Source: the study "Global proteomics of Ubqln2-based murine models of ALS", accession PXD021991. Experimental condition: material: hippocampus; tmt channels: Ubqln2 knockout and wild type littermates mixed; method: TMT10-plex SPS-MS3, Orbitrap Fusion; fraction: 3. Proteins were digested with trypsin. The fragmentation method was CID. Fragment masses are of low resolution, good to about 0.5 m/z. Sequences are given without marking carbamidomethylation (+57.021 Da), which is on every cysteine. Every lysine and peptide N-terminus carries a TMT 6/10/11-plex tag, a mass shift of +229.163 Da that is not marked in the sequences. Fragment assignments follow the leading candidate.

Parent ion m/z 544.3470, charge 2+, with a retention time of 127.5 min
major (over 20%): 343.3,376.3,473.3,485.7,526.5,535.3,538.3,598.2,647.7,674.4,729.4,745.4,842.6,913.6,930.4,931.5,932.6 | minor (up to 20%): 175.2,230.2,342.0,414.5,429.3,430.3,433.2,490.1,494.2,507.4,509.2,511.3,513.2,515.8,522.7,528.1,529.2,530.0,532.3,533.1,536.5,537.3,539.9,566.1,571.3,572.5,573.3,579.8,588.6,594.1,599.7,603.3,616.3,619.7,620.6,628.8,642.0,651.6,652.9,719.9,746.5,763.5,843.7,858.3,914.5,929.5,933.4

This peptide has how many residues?
Residues: 8.

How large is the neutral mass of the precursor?
Applying (m/z − 1.00728) × 2 yields 1086.679 Da.

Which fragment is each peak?
175.2 y1, 603.3 y5, 674.4 y6, 745.4 y7, 343.3 b1, 414.5 b2, 729.4 b5, 842.6 b6, 913.6 b7, 535.3 parent-H2O^2+, 746.5 y7 isotope, 843.7 b6 isotope, 914.5 b7 isotope

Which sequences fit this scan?
* IAALMLAR (prob. 99%)

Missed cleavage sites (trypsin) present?
None.